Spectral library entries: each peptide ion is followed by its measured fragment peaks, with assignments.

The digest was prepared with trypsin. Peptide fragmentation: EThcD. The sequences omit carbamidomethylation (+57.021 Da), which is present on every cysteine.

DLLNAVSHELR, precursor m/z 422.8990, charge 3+
1208.638 -> 24
1109.591 -> 118 "c10"
996.508 -> 129 "c9"
867.466 -> 209 "c8"
846.331 -> 191
844.536 -> 91
844.335 -> 24
830.311 -> 66
795.421 -> 53 "z7"
783.324 -> 35
730.407 -> 84 "c7"
724.383 -> 21 "z6"
714.449 -> 85
714.302 -> 49
704.689 -> 72
699.682 -> 23
699.010 -> 26
651.656 -> 25
643.376 -> 97 "c6"
603.838 -> 309
600.408 -> 79
597.803 -> 57
581.818 -> 23
569.254 -> 35
568.320 -> 52 "z10(2+)"
556.268 -> 22
547.293 -> 30
546.792 -> 24
538.284 -> 73 "z4"
533.314 -> 70
532.813 -> 47
528.767 -> 64
528.518 -> 26
519.787 -> 999 "y9(2+)"
487.323 -> 57
473.271 -> 54 "c4"
470.296 -> 28
463.245 -> 227 "y8(2+)"
438.204 -> 32
425.724 -> 21 "b8(2+)"
417.227 -> 55
416.894 -> 21 "precursor-H2O(3+)"
414.664 -> 46
414.163 -> 24
413.755 -> 30
413.263 -> 40
410.212 -> 46
408.160 -> 65
406.224 -> 23 "y7(2+)"
405.211 -> 30
401.226 -> 55 "z3"
400.765 -> 107
392.165 -> 107
374.240 -> 37
357.213 -> 34
342.213 -> 123
342.200 -> 37 "b3"
329.821 -> 21
229.129 -> 81
229.118 -> 286 "b2"
226.118 -> 34
201.123 -> 285 "a2"
178.319 -> 311
148.509 -> 55
Confidence in the match: confident, 99%

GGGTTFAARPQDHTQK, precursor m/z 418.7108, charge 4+
1174.474 -> 117
1045.433 -> 137
1011.551 -> 120
924.518 -> 92
916.391 -> 189
894.487 -> 91
788.332 -> 73
771.875 -> 121 "c15(2+)"
758.417 -> 63
758.357 -> 340
757.432 -> 110
692.346 -> 72 "z12(2+)"
680.336 -> 76 "c8"
676.826 -> 152
665.792 -> 104
657.321 -> 62 "c13(2+)"
641.824 -> 125 "z11(2+)"
641.288 -> 79
629.374 -> 113
628.344 -> 999
627.841 -> 385
627.343 -> 150
626.839 -> 86
626.302 -> 141
625.270 -> 117
619.831 -> 359
618.828 -> 130
608.783 -> 72
588.791 -> 96 "c12(2+)"
582.821 -> 81
582.785 -> 405
581.280 -> 123
574.273 -> 189
570.295 -> 88
568.292 -> 63 "z10(2+)"
563.300 -> 127
534.781 -> 229
526.262 -> 283
525.272 -> 420
519.930 -> 127 "y14(3+)"
516.759 -> 129
510.243 -> 170
499.256 -> 120
497.255 -> 126 "z4"
443.741 -> 166
439.874 -> 63
439.230 -> 114
435.227 -> 159
430.542 -> 197
414.702 -> 624 "precursor-NH3(4+)+i"
414.451 -> 846 "precursor-NH3(4+)"
414.208 -> 277 "precursor-H2O(4+)"
412.220 -> 172
410.199 -> 806
409.948 -> 900
383.184 -> 244
379.711 -> 353
362.197 -> 62
344.229 -> 69
338.182 -> 303
315.190 -> 175
263.634 -> 89
185.128 -> 93
178.319 -> 136
Confidence in the match: confident, 99%

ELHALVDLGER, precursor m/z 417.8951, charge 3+
1193.629 -> 127
1094.584 -> 651 "c10"
993.523 -> 203 "z9"
872.483 -> 148 "y8"
865.416 -> 319
856.465 -> 271 "z8"
836.982 -> 254
836.468 -> 310
827.968 -> 460
806.463 -> 249
795.436 -> 492 "c7"
785.428 -> 307 "z7"
778.410 -> 325 "b7"
760.399 -> 248 "b7-H2O"
756.931 -> 649
749.412 -> 150
737.357 -> 260
692.885 -> 141
691.899 -> 182
680.410 -> 340 "c6"
679.363 -> 544
663.384 -> 199 "b6"
642.365 -> 161
636.341 -> 160
596.831 -> 146
589.294 -> 548 "y5"
588.822 -> 214
557.653 -> 531
557.318 -> 300
552.313 -> 406
551.978 -> 304
537.647 -> 200
529.286 -> 127
508.256 -> 358
507.754 -> 152
503.321 -> 161
489.279 -> 145
475.812 -> 160
474.268 -> 301 "y4"
468.257 -> 351 "c4"
467.803 -> 168
458.248 -> 176 "z4"
446.251 -> 293 "b8(2+)"
442.241 -> 173
440.293 -> 266
415.194 -> 266
411.891 -> 357 "precursor-H2O(3+)"
409.225 -> 563
405.888 -> 150
397.220 -> 165 "c3"
396.727 -> 433
389.708 -> 181 "b7(2+)"
382.245 -> 363
380.703 -> 165 "b7-H2O(2+)"
361.183 -> 999 "y3"
355.240 -> 146
332.195 -> 222 "b6(2+)"
318.198 -> 164
309.192 -> 360
295.151 -> 148 "y5(2+)"
237.637 -> 211 "y4(2+)"
178.322 -> 367
178.315 -> 544
157.097 -> 208
Confidence in the match: confident, 99%

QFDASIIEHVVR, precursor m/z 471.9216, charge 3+
1355.704 -> 121
1282.712 -> 235
1256.661 -> 192 "c11"
1211.676 -> 367
1197.672 -> 330
1157.592 -> 187 "c10"
1154.654 -> 260
1122.601 -> 257 "z10"
1110.641 -> 133
1084.589 -> 134
1058.524 -> 319 "c9"
1041.571 -> 281
1007.573 -> 101 "z9"
970.534 -> 278
952.555 -> 150 "y8"
943.546 -> 115
936.536 -> 110 "z8"
926.521 -> 84
921.527 -> 353
921.464 -> 152 "c8"
857.450 -> 618
849.506 -> 255 "z7"
811.445 -> 96
806.500 -> 293
792.424 -> 219 "c7"
736.421 -> 86 "z6"
720.392 -> 138
676.893 -> 261
670.356 -> 337
641.860 -> 279
635.340 -> 80 "z11(2+)"
623.338 -> 181 "z5"
607.349 -> 98
607.308 -> 404
595.339 -> 175
590.281 -> 106
569.813 -> 151 "y10(2+)"
566.339 -> 71
566.256 -> 253 "c5"
556.357 -> 350
513.302 -> 210
494.295 -> 139 "z4"
492.281 -> 380
479.224 -> 97 "c4"
476.781 -> 176 "y8(2+)"
465.917 -> 999 "precursor-H2O(3+)"
465.266 -> 73
460.242 -> 66
443.273 -> 245
437.587 -> 89
411.763 -> 142
363.166 -> 105 "a3"
357.236 -> 126 "z3"
342.213 -> 96
329.218 -> 104
329.181 -> 252
275.171 -> 98
275.150 -> 77
259.107 -> 89 "b2-NH3"
216.134 -> 125
199.155 -> 110
199.107 -> 113
178.319 -> 731
132.102 -> 75
Confidence in the match: confident, 99%

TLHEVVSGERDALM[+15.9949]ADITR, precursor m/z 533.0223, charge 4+
1291.617 -> 108
1022.581 -> 112
1007.500 -> 262
1005.476 -> 125 "z9"
986.492 -> 355 "c18(2+)"
965.448 -> 155
949.958 -> 151 "z17(2+)"
947.531 -> 165
936.457 -> 159
909.441 -> 450
890.444 -> 106 "z8"
881.431 -> 372 "z16(2+)"
879.427 -> 113 "c16(2+)"
851.401 -> 137
850.468 -> 477
849.463 -> 174
834.377 -> 157
824.918 -> 151 "y15(2+)"
822.413 -> 518 "c15(2+)+i"
821.913 -> 372 "c15(2+)"
816.909 -> 137 "z15(2+)"
799.433 -> 266
798.892 -> 551
790.380 -> 142
786.393 -> 116 "c14(2+)"
738.319 -> 132
732.866 -> 196
725.851 -> 291 "y13(2+)"
722.409 -> 180
721.408 -> 135
717.842 -> 106 "z13(2+)"
712.878 -> 121 "c13(2+)"
690.689 -> 115
651.334 -> 101
641.820 -> 114
622.338 -> 177
620.817 -> 207 "c11(2+)"
613.375 -> 119
581.287 -> 98 "z10(2+)"
575.314 -> 251 "y5"
563.304 -> 301 "c10(2+)"
545.304 -> 211
543.341 -> 129
541.335 -> 108
528.267 -> 266
528.016 -> 200
524.758 -> 532
524.265 -> 442
523.799 -> 174
523.270 -> 133
521.236 -> 151
518.924 -> 489 "b14(3+)"
515.246 -> 185
511.767 -> 421
504.276 -> 156 "y4"
444.270 -> 136
442.267 -> 122
425.737 -> 429
425.236 -> 221
369.224 -> 311 "c3"
232.129 -> 117
215.139 -> 306 "b2"
178.317 -> 999
157.097 -> 98
Confidence in the match: confident, 99%